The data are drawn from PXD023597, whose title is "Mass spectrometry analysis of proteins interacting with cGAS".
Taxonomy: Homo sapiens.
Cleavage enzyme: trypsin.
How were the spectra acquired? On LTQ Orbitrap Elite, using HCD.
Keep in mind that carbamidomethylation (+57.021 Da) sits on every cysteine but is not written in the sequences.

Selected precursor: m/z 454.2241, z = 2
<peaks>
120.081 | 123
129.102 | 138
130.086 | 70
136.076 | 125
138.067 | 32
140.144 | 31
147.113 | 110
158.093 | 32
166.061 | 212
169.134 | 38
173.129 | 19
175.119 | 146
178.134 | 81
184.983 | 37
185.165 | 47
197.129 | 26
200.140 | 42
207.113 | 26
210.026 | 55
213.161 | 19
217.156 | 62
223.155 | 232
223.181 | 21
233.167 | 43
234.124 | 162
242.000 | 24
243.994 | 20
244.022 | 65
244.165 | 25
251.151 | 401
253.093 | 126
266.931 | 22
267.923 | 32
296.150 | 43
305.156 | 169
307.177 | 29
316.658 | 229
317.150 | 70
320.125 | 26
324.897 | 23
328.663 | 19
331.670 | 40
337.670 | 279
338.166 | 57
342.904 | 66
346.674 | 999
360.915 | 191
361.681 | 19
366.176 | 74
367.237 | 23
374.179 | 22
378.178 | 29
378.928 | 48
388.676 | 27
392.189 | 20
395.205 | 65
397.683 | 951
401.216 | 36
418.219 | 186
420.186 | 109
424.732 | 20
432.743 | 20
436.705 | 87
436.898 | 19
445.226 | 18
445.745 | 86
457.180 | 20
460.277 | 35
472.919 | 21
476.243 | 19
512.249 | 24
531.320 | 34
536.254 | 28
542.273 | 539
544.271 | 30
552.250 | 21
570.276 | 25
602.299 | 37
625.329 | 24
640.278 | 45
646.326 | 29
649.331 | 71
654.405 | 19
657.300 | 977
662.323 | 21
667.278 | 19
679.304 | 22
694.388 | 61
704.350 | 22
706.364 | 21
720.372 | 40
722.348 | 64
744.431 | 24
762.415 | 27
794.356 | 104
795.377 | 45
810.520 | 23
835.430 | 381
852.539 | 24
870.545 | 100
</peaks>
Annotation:
175.119,y_1 +R
395.205,y_3 +GY
542.273,y_4 +F
657.300,y_5 +D
794.356,y_6 +H
397.683,y_6^2
251.151,b_2 +LH
366.176,b_3 +D
158.093,y_1-NH3
378.178,y_3-NH3
640.278,y_5-NH3
388.676,y_6-H2O^2
223.155,a_2
253.093,int HD
320.125,int DFG
120.081,Imm-F
136.076,Imm-Y
Top hit: LHDFGYR
Conf.: 99%
Molecular formula: C42H58N12O11
Calculated mass: 906.4348 Da
Explained intensity: 41%
Bonds covered: 5 of 6
Source protein: Nicotinamide phosphoribosyltransferase (NAMPT, P43490)
Residues: 190-196
Organism: Homo sapiens
Residues whose order the peaks leave open: G5-Y6